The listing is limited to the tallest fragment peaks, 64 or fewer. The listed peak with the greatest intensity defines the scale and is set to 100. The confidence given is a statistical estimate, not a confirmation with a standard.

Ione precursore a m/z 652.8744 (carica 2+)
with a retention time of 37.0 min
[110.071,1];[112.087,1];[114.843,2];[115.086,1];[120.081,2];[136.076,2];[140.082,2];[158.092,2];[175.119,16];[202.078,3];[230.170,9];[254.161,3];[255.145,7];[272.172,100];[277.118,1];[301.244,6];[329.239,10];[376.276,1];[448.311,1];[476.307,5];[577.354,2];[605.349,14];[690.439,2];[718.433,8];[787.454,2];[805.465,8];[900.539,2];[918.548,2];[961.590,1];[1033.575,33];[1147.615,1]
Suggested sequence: [+229.1629]-VFELSIDPR
Conf.: very strong, 99%
Formula: C57[13C]4H98N13[15N]O17 | Precursor mass error: +0.3 ppm | Matched intensity: 94% | Backbone bonds with an ion: 8 of 8 | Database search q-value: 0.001 | Measured neutral mass: 1303.734 Da
Interpreted peaks: y1 175.119; y2 272.172; b1 329.239; b2 476.307; b3 605.349; b4 718.433; b5 805.465; b6 918.548; b7 1033.575; y1-NH3 158.092; y2-H2O 254.161; y2-NH3 255.145; b5-H2O 787.454; b6-H2O 900.539; a1 301.244; a2 448.311; a3 577.354; a4 690.439; int. FE 277.118; imm R-NH3 112.087; imm F 120.081; whole tag 230.170

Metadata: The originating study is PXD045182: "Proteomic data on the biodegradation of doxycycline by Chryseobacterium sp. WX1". Taxon: Chryseobacterium sp. P567. The sample: strain: WX1; material: cells; time: 24 h; medium: doxycycline degradation medium. Protein cleavage by trypsin. Acquisition details: instrument Orbitrap Exploris 480, fragmentation HCD.